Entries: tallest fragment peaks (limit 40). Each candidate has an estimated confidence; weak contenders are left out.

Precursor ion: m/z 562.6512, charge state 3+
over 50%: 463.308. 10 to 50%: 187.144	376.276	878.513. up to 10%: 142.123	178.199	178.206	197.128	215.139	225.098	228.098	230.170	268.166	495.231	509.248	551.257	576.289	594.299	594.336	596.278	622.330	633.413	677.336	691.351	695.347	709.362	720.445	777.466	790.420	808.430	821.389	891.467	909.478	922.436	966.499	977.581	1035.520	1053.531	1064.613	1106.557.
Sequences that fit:
1. ITAAQHSVTGSAVSK[+229.1629] [0.99]
Mods: a TMT 6/10/11-plex tag on K15; Monoisotopic mass: 1684.9311 Da; Precursor error: +0.4 ppm; Explained intensity: 83%; Protein: Phosphatidylinositol-binding clathrin assembly protein (Picalm, Q7M6Y3); Location: 10-24; Species: Mus musculus; Observed mass: 1684.932 Da; Order taken from the database: I1-T2, A3-H6, A12-V13
What each peak is: 187.14: a2, 197.13: b2-H2O, 215.14: b2, 225.10: HS internal, 230.17: cleaved tag, 268.17: b3-H2O, 376.28: y1, 463.31: y2, 594.34: a6, 622.33: b6, 633.41: y4, 691.35: b7-H2O, 709.36: b7, 720.45: y5, 777.47: y6, 790.42: b8-H2O, 808.43: b8, 878.51: y7, 891.47: b9-H2O, 909.48: b9, 966.50: b10, 977.58: y8, 1035.52: b11-H2O, 1053.53: b11, 1064.61: y9, 1106.56: b12-H2O

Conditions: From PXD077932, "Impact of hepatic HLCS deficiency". Organism of origin: Mus musculus. Proteolytic enzyme: trypsin. Fragmentation: HCD; instrument: Orbitrap Fusion Lumos.